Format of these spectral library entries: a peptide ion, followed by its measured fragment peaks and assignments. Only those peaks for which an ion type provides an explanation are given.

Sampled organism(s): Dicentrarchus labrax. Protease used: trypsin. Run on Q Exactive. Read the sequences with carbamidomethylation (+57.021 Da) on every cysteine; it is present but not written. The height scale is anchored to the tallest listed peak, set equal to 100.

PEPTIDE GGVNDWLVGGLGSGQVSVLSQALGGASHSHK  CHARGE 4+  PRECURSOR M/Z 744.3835
213.1597 ... 11 (internal-LV)
214.1186 ... 29 (b3+)
216.0977 ... 11 (internal-SQ)
228.1346 ... 14 (internal-QV)
273.1193 ... 13 (internal-SGQ)
284.1719 ... 12 (y2+)
285.1558 ... 9 (internal-GQV)
287.1351 ... 10 (internal-SQA)
300.1708 ... 12 (internal-WL)
302.1138 ... 10 (internal-DW)
330.1415 ... 10 (internal-GSGQ)
371.2039 ... 19 (y3+)
382.1760 ... 18 (y8-NH3++)
415.1963 ... 11 (a5+)
416.1563 ... 22 (internal-NDW)
443.1901 ... 12 (b5+)
529.2430 ... 10 (internal-NDWL)
590.2973 ... 17 (y12++)
595.2953 ... 19 (y5+)
612.2416 ... 9 (b6-NH3+)
629.2671 ... 9 (b6+)
646.8400 ... 24 (y13++)
723.3522 ... 22 (y7+)
725.3312 ... 15 (b7-NH3+)
739.8896 ... 32 (y15++)
740.3911 ... 36 (y15++ isotope)
742.3500 ... 25 (b7+)
762.3633 ... 19 (y8-H2O+)
780.3745 ... 100 (y8+)
789.4268 ... 26 (y16++)
823.4127 ... 9 (b8-H2O+)
824.4005 ... 12 (b8-NH3+)
841.4202 ... 16 (b8+)
881.9629 ... 19 (y18++)
893.4600 ... 43 (y9+)
925.4785 ... 11 (y19++)
945.4775 ... 9 (y20-NH3++)
953.9914 ... 26 (y20++)
954.4919 ... 38 (y20++ isotope)
964.4982 ... 46 (y10+)
1067.5540 ... 18 (y23++)
1075.5271 ... 14 (y11-NH3+)
1092.5466 ... 10 (y11+)
1093.5588 ... 10 (y11+ isotope)
1179.5881 ... 54 (y12+)
1292.6696 ... 38 (y13+)
1478.7698 ... 17 (y15+)
1479.7705 ... 18 (y15+ isotope)
Confidence: secure